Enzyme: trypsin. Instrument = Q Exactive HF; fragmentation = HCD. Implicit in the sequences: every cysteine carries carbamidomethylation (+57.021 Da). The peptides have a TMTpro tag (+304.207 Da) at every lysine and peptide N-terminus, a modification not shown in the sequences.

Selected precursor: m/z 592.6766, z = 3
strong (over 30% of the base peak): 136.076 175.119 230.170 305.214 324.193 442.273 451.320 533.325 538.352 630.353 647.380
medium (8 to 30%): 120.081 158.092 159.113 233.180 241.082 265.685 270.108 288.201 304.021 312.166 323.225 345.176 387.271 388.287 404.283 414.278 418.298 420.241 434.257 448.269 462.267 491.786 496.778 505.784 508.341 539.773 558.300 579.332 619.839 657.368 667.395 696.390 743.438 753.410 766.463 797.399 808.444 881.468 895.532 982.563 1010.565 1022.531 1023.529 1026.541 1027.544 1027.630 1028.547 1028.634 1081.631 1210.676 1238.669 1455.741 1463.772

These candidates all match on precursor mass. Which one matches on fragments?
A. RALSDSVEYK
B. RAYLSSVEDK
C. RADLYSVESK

C, RADLYSVESK. Matching b and y ions: 3 for A, 7 for B and 11 for C.

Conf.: 0.99
Peak identities: 324.193 [b3++], 451.320 [y1+], 136.076 [imm(Y)], 305.214 [intact tag], 630.353 [b3-NH3+], 538.352 [y2+], 647.380 [b3+], 505.784 [b6++], 667.395 [y3+], 743.438 [b4-NH3+], 496.778 [b6-H2O++], 1210.676 [a8+], 619.839 [b8++], 1010.565 [b6+], 766.463 [y4+], 462.267 [b5++], 982.563 [a6+], 1238.669 [b8+]